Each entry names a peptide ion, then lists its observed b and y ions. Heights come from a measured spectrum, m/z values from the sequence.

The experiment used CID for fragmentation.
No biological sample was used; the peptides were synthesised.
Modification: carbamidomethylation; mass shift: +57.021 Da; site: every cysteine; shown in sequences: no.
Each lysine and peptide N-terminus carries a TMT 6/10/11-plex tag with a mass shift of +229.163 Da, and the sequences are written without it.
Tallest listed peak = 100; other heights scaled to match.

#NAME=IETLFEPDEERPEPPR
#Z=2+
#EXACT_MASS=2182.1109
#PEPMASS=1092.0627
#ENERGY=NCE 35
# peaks
(343.254 3) <b1>
(369.224 13) <y3>
(472.297 8) <b2>
(562.770 1) <y9++>
(573.345 6) <b3>
(595.320 6) <y5>
(675.818 1) <y11++>
(686.429 9) <b4>
(749.352 1) <y12++>
(751.421 11) <y6>
(794.906 3) <b11++>
(805.894 3) <y13++>
(833.497 9) <b5>
(843.433 1) <b12++>
(880.464 10) <y7>
(907.954 6) <b13++>
(920.939 4) <y15++>
(956.481 2) <b14++>
(962.540 46) <b6>
(1005.007 8) <b15++>
(1009.506 29) <y8>
(1059.592 100) <b7>
(1124.533 2) <y9>
(1174.619 28) <b8>
(1221.586 19) <y10>
(1303.662 10) <b9>
(1432.704 9) <b10>
(1497.697 2) <y12>
(1588.806 7) <b11>
(1711.829 16) <y14>
(1814.901 34) <b13>

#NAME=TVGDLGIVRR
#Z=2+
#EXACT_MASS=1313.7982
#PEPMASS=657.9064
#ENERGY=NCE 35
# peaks
(331.220 3) <y2>
(357.243 2) <y6++>
(430.288 4) <y3>
(487.308 2) <b3>
(492.801 1) <y9++>
(543.373 2) <y4>
(570.851 12) <b9++>
(600.394 4) <y5>
(602.335 100) <b4>
(713.478 69) <y6>
(715.419 3) <b5>
(772.440 2) <b6>
(828.505 2) <y7>
(885.526 6) <y8>
(984.593 5) <y9>
(1140.694 43) <b9>

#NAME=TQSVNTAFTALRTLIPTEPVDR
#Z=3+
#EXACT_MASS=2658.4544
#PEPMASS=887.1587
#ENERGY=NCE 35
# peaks
(331.218 3) <b1>
(459.276 3) <b2>
(463.751 1) <y8++>
(486.267 30) <y4>
(520.293 1) <y9++>
(546.308 5) <b3>
(615.310 2) <y5>
(645.377 6) <b4>
(648.867 3) <y11++>
(705.409 2) <y12++>
(716.357 2) <y6>
(740.928 3) <y13++>
(759.420 5) <b5>
(760.425 13) <b12++>
(791.452 5) <y14++>
(810.949 5) <b13++>
(813.410 24) <y7>
(860.468 11) <b6>
(864.986 47) <y15++>
(867.491 23) <b14++>
(900.504 4) <y16++>
(924.033 45) <b15++>
(926.494 7) <y8>
(931.505 6) <b7>
(951.028 2) <y17++>
(972.559 3) <b16++>
(1008.050 4) <y18++>
(1023.083 7) <b17++>
(1039.578 6) <y9>
(1057.584 10) <y19++>
(1078.573 21) <b8>
(1087.605 64) <b18++>
(1101.100 12) <y20++>
(1140.626 11) <y10>
(1165.129 15) <y21++>
(1179.621 7) <b9>
(1185.665 5) <b20++>
(1243.179 100) <b21++>
(1250.658 17) <b10>
(1363.742 2) <b11>
(1847.059 6) <b15>

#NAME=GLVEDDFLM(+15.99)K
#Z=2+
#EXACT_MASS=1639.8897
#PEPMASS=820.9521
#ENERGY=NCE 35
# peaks
(287.192 8) <b1>
(376.276 17) <y1>
(400.276 24) <b2>
(499.344 22) <b3>
(523.311 7) <y2>
(628.387 28) <b4>
(636.395 7) <y3>
(677.860 2) <y9++>
(743.414 86) <b5>
(783.464 51) <y4>
(858.441 100) <b6>
(898.491 44) <y5>
(1005.509 15) <b7>
(1013.518 16) <y6>
(1118.593 22) <b8>
(1142.560 23) <y7>
(1241.629 15) <y8>
(1265.629 10) <b9>
(1354.713 5) <y9>